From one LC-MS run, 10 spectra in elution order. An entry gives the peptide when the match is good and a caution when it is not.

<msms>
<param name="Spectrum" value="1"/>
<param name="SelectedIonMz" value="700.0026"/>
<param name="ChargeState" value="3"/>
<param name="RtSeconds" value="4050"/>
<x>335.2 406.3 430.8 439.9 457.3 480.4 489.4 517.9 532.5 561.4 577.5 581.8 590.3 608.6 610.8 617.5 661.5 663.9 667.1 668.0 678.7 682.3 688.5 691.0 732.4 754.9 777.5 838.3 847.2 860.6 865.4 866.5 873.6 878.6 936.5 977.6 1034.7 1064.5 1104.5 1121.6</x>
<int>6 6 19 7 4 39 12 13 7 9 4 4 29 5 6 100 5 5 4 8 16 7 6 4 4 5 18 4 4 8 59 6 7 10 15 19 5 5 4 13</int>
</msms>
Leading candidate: [TMT6plex]-SPYTVTVGQAC[Carbamidomethyl]N[Deamidated]PSAC[Carbamidomethyl]R - 0.99
Mods: a TMT 6/10/11-plex tag on the N-terminus, carbamidomethylation on C11, deamidation on N12 and carbamidomethylation on C16
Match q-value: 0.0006
Protein's organism: Homo sapiens
Observed mass: 2096.986 Da
Residues whose order the peaks leave open: S1-Y3, T4-V5, C11-N12, P13-S14, C16-R17
Peaks accounted for: 335.2 = y2; 406.3 = y3; 489.4 = b7++; 517.9 = b8++; 561.4 = y10++; 577.5 = b3; 581.8 = b9++; 590.3 = y5; 608.6 = b10-H2O++; 610.8 = y11++; 617.5 = b10++; 754.9 = b12++; 777.5 = b5; 847.2 = b14++; 860.6 = b6-H2O; 865.4 = y7; 866.5 = y7 M+1; 873.6 = b15-H2O++; 878.6 = b6; 936.5 = y8; 977.6 = b7; 1034.7 = b8; 1064.5 = y9; 1104.5 = y10-NH3; 1121.6 = y10

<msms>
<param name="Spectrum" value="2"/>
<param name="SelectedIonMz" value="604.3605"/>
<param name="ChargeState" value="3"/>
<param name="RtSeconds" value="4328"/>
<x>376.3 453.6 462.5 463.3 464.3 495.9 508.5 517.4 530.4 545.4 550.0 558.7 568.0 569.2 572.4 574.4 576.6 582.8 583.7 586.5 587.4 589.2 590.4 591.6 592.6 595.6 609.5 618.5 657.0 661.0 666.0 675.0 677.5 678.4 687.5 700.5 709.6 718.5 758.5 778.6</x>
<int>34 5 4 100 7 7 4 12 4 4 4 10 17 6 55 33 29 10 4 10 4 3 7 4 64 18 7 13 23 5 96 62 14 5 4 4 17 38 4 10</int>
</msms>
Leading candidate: TK[TMT6plex]VEAFQTTISK[TMT6plex] - 0.99
Mods: a TMT 6/10/11-plex tag on K2 and a TMT 6/10/11-plex tag on K12
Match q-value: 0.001
Protein's organism: Homo sapiens
Observed mass: 1810.060 Da
Residues whose order the peaks leave open: T1-E4, F6-Q7
Peaks accounted for: 376.3 = y1; 463.3 = y2; 464.3 = y2 M+1; 517.4 = b7++; 530.4 = a3; 568.0 = b8++; 576.6 = y3; 618.5 = b9++ or y9-H2O++; 666.0 = b10-H2O++; 675.0 = b10++; 677.5 = y4; 678.4 = y4 M+1; 687.5 = b4; 709.6 = b11-H2O++; 718.5 = b11++; 758.5 = b5; 778.6 = y5

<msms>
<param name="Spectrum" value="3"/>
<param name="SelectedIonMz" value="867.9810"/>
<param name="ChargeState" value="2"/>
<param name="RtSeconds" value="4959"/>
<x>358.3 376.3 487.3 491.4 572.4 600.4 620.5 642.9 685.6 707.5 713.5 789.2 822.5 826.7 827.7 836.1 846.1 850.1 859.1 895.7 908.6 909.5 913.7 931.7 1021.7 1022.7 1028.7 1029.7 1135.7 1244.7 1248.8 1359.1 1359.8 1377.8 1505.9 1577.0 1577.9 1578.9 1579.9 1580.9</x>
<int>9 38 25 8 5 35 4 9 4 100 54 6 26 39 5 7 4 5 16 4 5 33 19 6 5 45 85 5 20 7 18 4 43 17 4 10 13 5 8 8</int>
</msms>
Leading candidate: [TMT6plex]-QELILSN[Deamidated]SEDK[TMT6plex] - 0.99
Mods: a TMT 6/10/11-plex tag on the N-terminus, deamidation on N7 and a TMT 6/10/11-plex tag on K11
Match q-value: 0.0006
Protein's organism: Homo sapiens
Observed mass: 1733.947 Da
Residues whose order the peaks leave open: none
Peaks accounted for: 358.3 = b1; 376.3 = y1; 487.3 = b2; 491.4 = y2; 572.4 = a3; 600.4 = b3; 620.5 = y3; 685.6 = a4; 707.5 = y4; 713.5 = b4; 822.5 = y5; 826.7 = b5; 827.7 = b5 M+1; 859.1 = prec-H2O++; 895.7 = b6-H2O; 909.5 = y6; 913.7 = b6; 1022.7 = y7; 1028.7 = b7; 1029.7 = b7 M+1; 1135.7 = y8; 1244.7 = b9; 1248.8 = y9; 1359.8 = b10; 1377.8 = y10

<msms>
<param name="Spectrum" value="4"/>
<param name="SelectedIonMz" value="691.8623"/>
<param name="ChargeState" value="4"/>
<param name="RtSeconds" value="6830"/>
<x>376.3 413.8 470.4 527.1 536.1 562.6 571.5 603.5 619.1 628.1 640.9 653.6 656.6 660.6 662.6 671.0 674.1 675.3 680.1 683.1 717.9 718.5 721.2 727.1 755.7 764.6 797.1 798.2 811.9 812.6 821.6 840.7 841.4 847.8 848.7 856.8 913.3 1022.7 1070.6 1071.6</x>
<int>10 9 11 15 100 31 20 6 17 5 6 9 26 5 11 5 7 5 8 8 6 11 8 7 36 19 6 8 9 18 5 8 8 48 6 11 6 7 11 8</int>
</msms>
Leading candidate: [TMT6plex]-DESHQILALSEGLAPPSGEPHPPR selected as M+1 - 0.85
Mods: a TMT 6/10/11-plex tag on the N-terminus
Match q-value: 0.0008
Protein's organism: Homo sapiens
Observed mass: 2763.420 Da (M+1 peak)
Residues whose order the peaks leave open: D1-Q5, L13-A14, P15-R24
Peaks accounted for: 413.8 = b5++; 470.4 = b6++; 527.1 = b7++; 536.1 = y10++; 562.6 = b8++; 571.5 = y11++ or y17+++; 619.1 = b9++ or y12-H2O++; 628.1 = y12++; 656.6 = y13++; 662.6 = b10++; 721.2 = y14++; 727.1 = b11++; 755.7 = b12++; 764.6 = y15++; 811.9 = b13++ or y16-H2O++; 847.8 = b14++; 856.8 = y17++; 913.3 = y18++; 1070.6 = y10; 1071.6 = y10 M+1

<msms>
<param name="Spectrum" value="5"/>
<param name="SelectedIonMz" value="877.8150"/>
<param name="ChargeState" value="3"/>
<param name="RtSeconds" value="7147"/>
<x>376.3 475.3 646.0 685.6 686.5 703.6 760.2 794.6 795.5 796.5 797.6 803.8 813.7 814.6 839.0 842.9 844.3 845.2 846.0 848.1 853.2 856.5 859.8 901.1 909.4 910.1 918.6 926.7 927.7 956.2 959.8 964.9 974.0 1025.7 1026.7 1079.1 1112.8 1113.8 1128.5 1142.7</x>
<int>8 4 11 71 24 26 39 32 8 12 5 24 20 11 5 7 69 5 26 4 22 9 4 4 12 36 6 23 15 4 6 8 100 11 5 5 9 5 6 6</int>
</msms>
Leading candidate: [TMT6plex]-STSSAMSGSHQDLSVIQPIVK[TMT6plex] selected as M+1 - 0.95
Mods: a TMT 6/10/11-plex tag on the N-terminus and a TMT 6/10/11-plex tag on K21
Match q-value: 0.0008
Protein's organism: Homo sapiens
Observed mass: 2630.423 Da (M+1 peak)
Residues whose order the peaks leave open: S1-Q11, S14-V15, P18-I19
Peaks accounted for: 376.3 = y1; 475.3 = y2; 646.0 = b11++; 685.6 = y4; 686.5 = y4 M+1; 703.6 = b12++; 760.2 = b13++; 796.5 = y5-NH3; 797.6 = y5-NH3 M+1; 803.8 = y12++ or b14++; 813.7 = y5; 814.6 = y5 M+1; 844.3 = b15-H2O++; 853.2 = b15++; 909.4 = b16++; 926.7 = y6; 927.7 = y6 M+1; 974.0 = b17++; 1025.7 = b9 or y7; 1112.8 = y8; 1113.8 = y8 M+1

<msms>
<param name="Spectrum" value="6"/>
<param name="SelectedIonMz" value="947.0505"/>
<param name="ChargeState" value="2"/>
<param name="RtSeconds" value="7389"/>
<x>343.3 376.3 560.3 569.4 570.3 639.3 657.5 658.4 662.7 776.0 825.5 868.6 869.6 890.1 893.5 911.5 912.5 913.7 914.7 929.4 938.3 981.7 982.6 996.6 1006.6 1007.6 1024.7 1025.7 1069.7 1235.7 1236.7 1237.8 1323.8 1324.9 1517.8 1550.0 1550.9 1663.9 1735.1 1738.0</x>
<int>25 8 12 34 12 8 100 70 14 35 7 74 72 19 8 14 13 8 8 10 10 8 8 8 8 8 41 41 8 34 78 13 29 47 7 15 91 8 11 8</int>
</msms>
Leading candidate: [TMT6plex]-LPEPSASLPNPPSK[TMT6plex] selected as M+1 - 0.65 / [TMT6plex]-LPEPSASLPN[Deamidated]PPSK[TMT6plex] - 0.35
Protein's organism: Homo sapiens
Observed mass: 1892.086 Da (M+1 peak)
Peaks accounted for (best match): 343.3 = b1; 376.3 = y1; 560.3 = y3; 569.4 = b3; 570.3 = b3 M+1; 657.5 = y4; 662.7 = y11++; 868.6 = y6; 893.5 = b7-H2O; 911.5 = b7; 981.7 = y7; 996.6 = a8; 1006.6 = b8-H2O; 1024.7 = b8; 1235.7 = b10; 1323.8 = y11; 1550.0 = y13

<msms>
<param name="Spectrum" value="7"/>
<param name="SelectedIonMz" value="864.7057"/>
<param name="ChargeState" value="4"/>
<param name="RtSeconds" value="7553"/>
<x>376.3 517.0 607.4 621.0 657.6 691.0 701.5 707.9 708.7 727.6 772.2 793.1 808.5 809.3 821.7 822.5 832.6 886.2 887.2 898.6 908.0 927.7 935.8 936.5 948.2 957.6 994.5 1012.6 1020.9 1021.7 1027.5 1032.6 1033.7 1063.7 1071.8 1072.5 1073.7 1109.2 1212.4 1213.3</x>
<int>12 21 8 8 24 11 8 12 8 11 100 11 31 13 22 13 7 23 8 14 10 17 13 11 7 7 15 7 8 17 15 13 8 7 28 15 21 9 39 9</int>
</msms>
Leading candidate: [TMT6plex]-ISSALGQADQITGLQTVPSGTYSHGENHK[TMT6plex] selected as M+1 - 0.90
Mods: a TMT 6/10/11-plex tag on the N-terminus and a TMT 6/10/11-plex tag on K29
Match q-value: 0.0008
Protein's organism: Homo sapiens
Observed mass: 3454.794 Da (M+1 peak)
Residues whose order the peaks leave open: I1-S3, A4-Q7, A8-D9, Q10-I11, G13-L14, Q15-T16, P18-H28
Peaks accounted for: 376.3 = y1; 517.0 = b3; 707.9 = b12++; 772.2 = y12++; 793.1 = b14++; 886.2 = b7; 887.2 = b7 M+1; 898.6 = b16-H2O++; 908.0 = b16++; 935.8 = y15++; 1020.9 = y17++; 1071.8 = y18++; 1072.5 = b9

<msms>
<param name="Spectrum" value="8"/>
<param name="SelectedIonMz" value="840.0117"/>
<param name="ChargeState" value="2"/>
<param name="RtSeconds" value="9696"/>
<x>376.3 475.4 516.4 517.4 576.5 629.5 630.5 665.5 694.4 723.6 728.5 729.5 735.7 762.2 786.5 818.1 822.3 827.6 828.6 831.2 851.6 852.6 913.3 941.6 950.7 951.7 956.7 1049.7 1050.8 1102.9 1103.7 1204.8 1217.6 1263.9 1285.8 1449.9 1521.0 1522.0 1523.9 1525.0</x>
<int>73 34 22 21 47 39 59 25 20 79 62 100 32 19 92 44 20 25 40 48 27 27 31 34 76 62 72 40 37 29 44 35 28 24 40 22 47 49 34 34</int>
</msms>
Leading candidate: [TMT6plex]-GQ[Deamidated]TLVVQFTVK[TMT6plex] - 0.85 / [TMT6plex]-GQTLVVQ[Deamidated]FTVK[TMT6plex] - 0.10
Mods: a TMT 6/10/11-plex tag on the N-terminus, deamidation on Q2 and a TMT 6/10/11-plex tag on K11
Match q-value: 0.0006
Protein's organism: Homo sapiens
Observed mass: 1678.009 Da
Residues whose order the peaks leave open: G1-Q2
Peaks accounted for (best match): 376.3 = y1; 475.4 = y2; 516.4 = y7-H2O++; 517.4 = b3; 576.5 = y3; 630.5 = b4; 723.6 = y4; 729.5 = b5; 828.6 = b6; 831.2 = prec-H2O++; 851.6 = y5; 950.7 = y6; 956.7 = b7; 1049.7 = y7; 1103.7 = b8; 1204.8 = b9; 1263.9 = y9; 1285.8 = b10-H2O

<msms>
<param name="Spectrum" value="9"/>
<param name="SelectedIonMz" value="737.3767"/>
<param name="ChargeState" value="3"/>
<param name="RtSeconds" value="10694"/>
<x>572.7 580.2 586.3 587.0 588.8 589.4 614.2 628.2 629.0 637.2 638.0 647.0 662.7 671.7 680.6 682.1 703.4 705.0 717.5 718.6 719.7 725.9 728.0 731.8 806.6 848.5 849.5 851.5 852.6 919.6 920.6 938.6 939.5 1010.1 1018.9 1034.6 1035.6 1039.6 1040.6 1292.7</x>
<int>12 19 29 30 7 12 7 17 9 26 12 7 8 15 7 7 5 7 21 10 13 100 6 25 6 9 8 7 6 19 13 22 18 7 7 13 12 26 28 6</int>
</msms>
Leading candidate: [TMT6plex]-VSGLMMAN[Deamidated]HTSISSLFER - 0.95
Mods: a TMT 6/10/11-plex tag on the N-terminus and deamidation on N8
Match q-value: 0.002
Protein's organism: Homo sapiens
Observed mass: 2209.108 Da
Residues whose order the peaks leave open: V1-M5, I12-R18
Peaks accounted for: 580.2 = y15+++ or y10-H2O++; 586.3 = b9++ or b4; 588.8 = y10++; 680.6 = b11++; 682.1 = y12++; 717.5 = b5; 718.6 = b5 M+1; 728.0 = b12-H2O++; 731.8 = prec-H2O+++; 848.5 = b6; 851.5 = y7; 919.6 = b7; 938.6 = y8; 1034.6 = b8; 1039.6 = y9

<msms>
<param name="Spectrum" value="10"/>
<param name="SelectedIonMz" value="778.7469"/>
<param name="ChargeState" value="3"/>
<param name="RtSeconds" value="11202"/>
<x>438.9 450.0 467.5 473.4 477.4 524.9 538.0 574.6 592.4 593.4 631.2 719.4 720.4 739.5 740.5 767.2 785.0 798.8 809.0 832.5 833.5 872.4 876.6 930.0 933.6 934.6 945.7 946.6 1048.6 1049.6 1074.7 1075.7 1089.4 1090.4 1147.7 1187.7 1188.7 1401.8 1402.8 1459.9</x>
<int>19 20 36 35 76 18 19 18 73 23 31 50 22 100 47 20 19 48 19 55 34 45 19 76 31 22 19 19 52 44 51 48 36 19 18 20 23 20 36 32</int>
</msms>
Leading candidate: [TMT6plex]-STEGDILELVDGHFDTK[TMT6plex] - 0.99
Mods: a TMT 6/10/11-plex tag on the N-terminus and a TMT 6/10/11-plex tag on K17
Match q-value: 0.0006
Protein's organism: Homo sapiens
Observed mass: 2333.219 Da
Residues whose order the peaks leave open: S1-D5, T16-K17
Peaks accounted for: 438.9 = y5++; 467.5 = y6++; 477.4 = y2; 524.9 = y7++; 538.0 = b8++; 574.6 = y8++; 592.4 = y3; 593.4 = y3 M+1; 631.2 = y9++; 719.4 = b5; 720.4 = b5 M+1; 739.5 = y4; 740.5 = y4 M+1; 798.8 = b13++; 832.5 = b6; 833.5 = b6 M+1; 872.4 = b14++; 876.6 = y5; 930.0 = b15++; 933.6 = y6; 934.6 = y6 M+1; 945.7 = b7; 1048.6 = y7; 1049.6 = y7 M+1; 1074.7 = b8; 1147.7 = y8; 1187.7 = b9; 1401.8 = b11

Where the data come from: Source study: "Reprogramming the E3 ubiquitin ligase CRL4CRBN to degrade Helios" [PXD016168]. The sample originates from Homo sapiens. The sample: run type: fraction series; strain: Jurkat; material: cells; health: T-cell acute lymphoblastic leukemia cell line; time: 4 hours; tmt channels: vehicle (DMSO) x3, ALV1 1 µM, ALV2 1 µM; fraction: 19. Proteins were cut into peptides with trypsin. The instrument in this experiment was Orbitrap Fusion Lumos; ions were fragmented by CID. Fragments were measured at unit resolution, so match them within 0.5 m/z.